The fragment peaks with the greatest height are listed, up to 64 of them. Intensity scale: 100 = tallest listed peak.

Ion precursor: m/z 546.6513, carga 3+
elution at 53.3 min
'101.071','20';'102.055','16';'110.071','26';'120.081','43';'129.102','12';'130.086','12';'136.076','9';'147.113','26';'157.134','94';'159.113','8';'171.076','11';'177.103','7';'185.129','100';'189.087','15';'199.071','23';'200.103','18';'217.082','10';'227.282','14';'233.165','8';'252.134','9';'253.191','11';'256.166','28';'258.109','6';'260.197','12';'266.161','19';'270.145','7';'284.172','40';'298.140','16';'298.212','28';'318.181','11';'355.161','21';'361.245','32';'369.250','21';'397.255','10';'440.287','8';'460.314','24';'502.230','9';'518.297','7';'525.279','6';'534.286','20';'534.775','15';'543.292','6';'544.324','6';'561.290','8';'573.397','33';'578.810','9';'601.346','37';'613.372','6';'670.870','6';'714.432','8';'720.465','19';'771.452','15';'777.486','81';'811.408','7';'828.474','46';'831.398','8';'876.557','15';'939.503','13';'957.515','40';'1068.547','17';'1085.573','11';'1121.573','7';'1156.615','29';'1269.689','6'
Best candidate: LAIALAQEGGIGFIHK
Match confidence: 99%
PTMs: none
Intensity explained: 64%
Bond coverage: 14 of 15
Observed mass: 1636.932 Da
Assigned peaks:
101.071 imm. Q
102.055 imm. E
110.071 imm. H
120.081 imm. F
129.102 y1-H2O
130.086 y1-NH3
147.113 y1
157.134 a2
185.129 b2
200.103 int. AQ
256.166 int. AIA
258.109 int. QE
266.161 y2-H2O
284.172 y2
298.212 b3
318.181 int. IGF
369.250 b4
397.255 y3
534.286 y10-H2O(2+)
534.775 y10-NH3(2+)
543.292 y10(2+)
544.324 y4
578.810 y11(2+)
601.346 y5
670.870 y13(2+)
714.432 y6
771.452 y7
828.474 y8
939.503 y9-H2O
957.515 y9
1068.547 y10-NH3
1085.573 y10
1156.615 y11
1269.689 y12
Further peaks fit a co-eluting peptide: ESVGFLVTIK (2+), giving b2 217.082, y2 260.197, y3 361.245, y4 460.314, y5 573.397, y6 720.465, y7 777.486, y8 876.557

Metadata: Proteolytic enzyme: trypsin. Fragmentation by HCD.